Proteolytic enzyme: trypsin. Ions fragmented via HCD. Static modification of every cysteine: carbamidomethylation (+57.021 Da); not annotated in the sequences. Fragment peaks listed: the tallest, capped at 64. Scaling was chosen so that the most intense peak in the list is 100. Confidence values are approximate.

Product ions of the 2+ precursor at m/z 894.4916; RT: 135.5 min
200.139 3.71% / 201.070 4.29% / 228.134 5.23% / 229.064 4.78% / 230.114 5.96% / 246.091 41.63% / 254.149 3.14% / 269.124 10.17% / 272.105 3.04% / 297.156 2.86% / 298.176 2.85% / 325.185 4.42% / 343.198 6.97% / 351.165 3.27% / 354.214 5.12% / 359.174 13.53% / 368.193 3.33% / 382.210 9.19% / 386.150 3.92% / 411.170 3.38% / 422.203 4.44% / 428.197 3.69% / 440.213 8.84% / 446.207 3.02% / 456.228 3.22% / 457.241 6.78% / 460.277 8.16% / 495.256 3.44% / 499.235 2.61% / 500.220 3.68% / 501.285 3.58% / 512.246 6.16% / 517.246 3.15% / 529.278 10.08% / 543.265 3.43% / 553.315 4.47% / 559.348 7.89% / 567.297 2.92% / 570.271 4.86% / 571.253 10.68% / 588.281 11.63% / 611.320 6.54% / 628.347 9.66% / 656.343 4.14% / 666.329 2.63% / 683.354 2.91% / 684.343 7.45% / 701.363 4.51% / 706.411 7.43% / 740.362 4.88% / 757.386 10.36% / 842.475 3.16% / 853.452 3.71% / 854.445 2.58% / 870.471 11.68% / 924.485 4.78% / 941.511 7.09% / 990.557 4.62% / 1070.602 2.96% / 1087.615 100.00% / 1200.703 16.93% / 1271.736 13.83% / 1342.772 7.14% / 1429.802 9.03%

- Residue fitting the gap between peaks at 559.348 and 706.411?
  The peaks are 147.063 apart, matching phenylalanine (F) with residue mass 147.068.

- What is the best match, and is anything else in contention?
    MNLSAALPGNLFVELAK (near certain, 99%)

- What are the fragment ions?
  y2-H2O (200.14) | internal-NL (228.13) | b2-NH3 (229.06) | internal-SAA (230.11) | b2 (246.09) | internal-PGN (269.12) | internal-LSAA (343.20) | b3 (359.17) | internal-LPGN (382.21) | b4-H2O (428.20) | b4 (446.21) | y4 (460.28) | b5-H2O (499.24) | b5-NH3 (500.22) | b5 (517.25) | internal-PGNLF (529.28) | y5 (559.35) | b6-H2O (570.27) | b6-NH3 (571.25) | b6 (588.28) | internal-PGNLFV (628.35) | b7-H2O (683.35) | b7-NH3 (684.34) | b7 (701.36) | y6 (706.41) | y9 (990.56) | y10 (1087.62) | y11 (1200.70) | y12 (1271.74) | y13 (1342.77) | y14 (1429.80)